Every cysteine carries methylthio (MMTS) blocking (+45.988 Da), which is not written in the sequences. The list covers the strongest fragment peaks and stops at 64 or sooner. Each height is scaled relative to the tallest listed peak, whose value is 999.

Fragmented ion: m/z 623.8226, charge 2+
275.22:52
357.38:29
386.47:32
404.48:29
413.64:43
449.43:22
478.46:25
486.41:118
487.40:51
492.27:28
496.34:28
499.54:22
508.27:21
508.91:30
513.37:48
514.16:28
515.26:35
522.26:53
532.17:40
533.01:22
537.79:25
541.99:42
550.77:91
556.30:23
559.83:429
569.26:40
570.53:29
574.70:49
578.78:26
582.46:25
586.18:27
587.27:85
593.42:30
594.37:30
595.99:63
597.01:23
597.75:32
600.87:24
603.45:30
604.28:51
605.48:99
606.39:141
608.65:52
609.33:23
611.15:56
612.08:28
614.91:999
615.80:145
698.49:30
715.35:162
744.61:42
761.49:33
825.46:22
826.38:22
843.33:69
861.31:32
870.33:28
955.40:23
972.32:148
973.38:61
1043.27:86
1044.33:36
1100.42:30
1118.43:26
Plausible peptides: {"RAEETKQEAGK": 0.99}
Chemical formula: C50H87N17O20; Mass error: -0.5 ppm; Share of listed intensity explained: 50%; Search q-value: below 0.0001; From protein: Laminin subunit gamma-2 (BEMITA_LOCUS5419, A0A9P0G4M0); Species: Bemisia tabaci; Measured neutral mass: 1245.631 Da; Residues whose order the peaks leave open: R1-E4
Peak labels: 275.22 = y3, 486.41 = b4, 487.40 = b4 13C, 515.26 = y5-NH3, 532.17 = y5, 550.77 = b10++, 569.26 = b5-H2O, 587.27 = b5, 614.91 = prec-H2O++, 715.35 = b6, 761.49 = y7, 825.46 = b7-H2O, 843.33 = b7, 955.40 = b8-NH3, 972.32 = b8, 973.38 = b8 13C, 1043.27 = b9, 1044.33 = b9 13C, 1100.42 = b10

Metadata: The sample derives from Bemisia tabaci. For digestion, trypsin was used. Acquisition was done on LTQ Orbitrap Velos. Fragment masses are of low resolution, good to about 0.5 m/z.